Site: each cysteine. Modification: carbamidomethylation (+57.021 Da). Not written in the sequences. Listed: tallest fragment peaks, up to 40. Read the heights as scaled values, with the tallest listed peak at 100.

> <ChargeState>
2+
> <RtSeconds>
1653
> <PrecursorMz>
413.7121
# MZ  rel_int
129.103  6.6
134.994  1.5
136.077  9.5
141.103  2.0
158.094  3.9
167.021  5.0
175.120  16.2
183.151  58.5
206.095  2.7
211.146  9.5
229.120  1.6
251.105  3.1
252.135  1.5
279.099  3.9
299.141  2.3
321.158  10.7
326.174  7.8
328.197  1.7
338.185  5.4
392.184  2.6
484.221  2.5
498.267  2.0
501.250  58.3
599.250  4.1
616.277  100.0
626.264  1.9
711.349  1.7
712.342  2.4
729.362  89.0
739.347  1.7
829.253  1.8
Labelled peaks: Imm-Y at 136.077; y1-NH3 at 158.094; y1 at 175.120; a2 at 183.151; b2 at 211.146; internal LD at 229.120; internal DY-CO at 251.105; internal DY at 279.099; y2-NH3 at 321.158; b3 at 326.174; y2 at 338.185; internal LDY at 392.184; y3-NH3 at 484.221; y3 at 501.250; y4-NH3 at 599.250; y4 at 616.277; y5-H2O at 711.349; y5-NH3 at 712.342; y5 at 729.362
Proposed peptides:
1) PLDYYR, probability 0.99
Calculated mass: 825.4021 Da
Matched intensity: 93%
Protein match: UDP-glucose 4-epimerase (GALE, Q14376)
Precursor neutral mass: 825.410 Da
Stretches of unproven order: none

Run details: The sample analysed here came from Homo sapiens. The digest was prepared with trypsin. For these spectra the fragmentation method was HCD.